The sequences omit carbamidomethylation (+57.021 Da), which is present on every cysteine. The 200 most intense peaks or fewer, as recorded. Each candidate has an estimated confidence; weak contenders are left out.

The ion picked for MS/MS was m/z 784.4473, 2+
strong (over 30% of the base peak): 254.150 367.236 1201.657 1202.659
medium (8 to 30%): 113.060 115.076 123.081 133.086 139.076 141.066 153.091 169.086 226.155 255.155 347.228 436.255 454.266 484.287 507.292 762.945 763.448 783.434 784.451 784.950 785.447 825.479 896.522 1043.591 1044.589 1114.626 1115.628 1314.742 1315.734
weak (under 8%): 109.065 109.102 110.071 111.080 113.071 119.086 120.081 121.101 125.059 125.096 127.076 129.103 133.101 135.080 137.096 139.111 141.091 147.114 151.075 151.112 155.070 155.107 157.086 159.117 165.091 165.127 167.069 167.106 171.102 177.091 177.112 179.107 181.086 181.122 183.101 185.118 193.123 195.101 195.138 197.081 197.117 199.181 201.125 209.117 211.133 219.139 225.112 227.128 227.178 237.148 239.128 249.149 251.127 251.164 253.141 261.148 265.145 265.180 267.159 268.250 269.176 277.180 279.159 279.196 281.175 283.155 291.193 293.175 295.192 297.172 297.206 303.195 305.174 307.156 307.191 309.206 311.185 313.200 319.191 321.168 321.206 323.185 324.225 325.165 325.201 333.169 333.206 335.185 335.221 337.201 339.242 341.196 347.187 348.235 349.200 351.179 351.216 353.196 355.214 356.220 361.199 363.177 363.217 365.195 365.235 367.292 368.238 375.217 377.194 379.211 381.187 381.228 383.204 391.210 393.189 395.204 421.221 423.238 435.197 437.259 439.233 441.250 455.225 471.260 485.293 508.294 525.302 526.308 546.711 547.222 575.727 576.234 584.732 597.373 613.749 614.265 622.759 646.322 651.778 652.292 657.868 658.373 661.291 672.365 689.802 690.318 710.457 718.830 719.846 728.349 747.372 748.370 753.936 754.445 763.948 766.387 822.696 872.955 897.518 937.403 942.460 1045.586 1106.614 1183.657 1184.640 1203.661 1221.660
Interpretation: [Carbamyl]-PLLSAFADIIHSLK, very strong, 99%
Calculated monoisotopic mass: 1566.8770 Da
Neutral mass: 1566.880 Da
Residues the ladder does not order: S12-L13
Peak labels: 147.114 (y1), 347.228 (y3), 484.287 (y4), 597.373 (y5), 710.457 (y6), 825.479 (y7), 896.522 (y8), 1043.591 (y9), 1114.626 (y10), 1201.657 (y11), 1314.742 (y12), 657.868 (y12^2), 141.066 (b1), 254.150 (b2), 367.236 (b3), 454.266 (b4), 525.302 (b5), 672.365 (b6), 1221.660 (b11), 129.103 (y1-H2O), 1183.657 (y11-H2O), 1184.640 (y11-NH3), 436.255 (b4-H2O), 507.292 (b5-H2O), 113.071 (a1), 226.155 (a2), 339.242 (a3), 784.451 (precursor^2), 201.125 (int(LS)), 110.071 (Imm-H), 120.081 (Imm-F), 255.155 (b2 isotope), 368.238 (b3 isotope), 437.259 (b4-H2O isotope), 485.293 (y4 isotope), 508.294 (b5-H2O isotope), 526.308 (b5 isotope), 658.373 (y12^2 isotope), 784.950 (precursor^2 isotope), 785.447 (precursor^2 2nd isotope), 897.518 (y8 isotope), 1044.589 (y9 isotope), 1045.586 (y9 2nd isotope), 1115.628 (y10 isotope), 1202.659 (y11 isotope), 1203.661 (y11 2nd isotope), 1315.734 (y12 isotope)

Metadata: Sample from Homo sapiens. Sample conditions: strain: U2OS; treatment: hydroxyurea; time: 2 h; extract: His10-SUMO-2 conjugate purification (denaturing). The digestion used trypsin. Spectra were acquired by HCD fragmentation.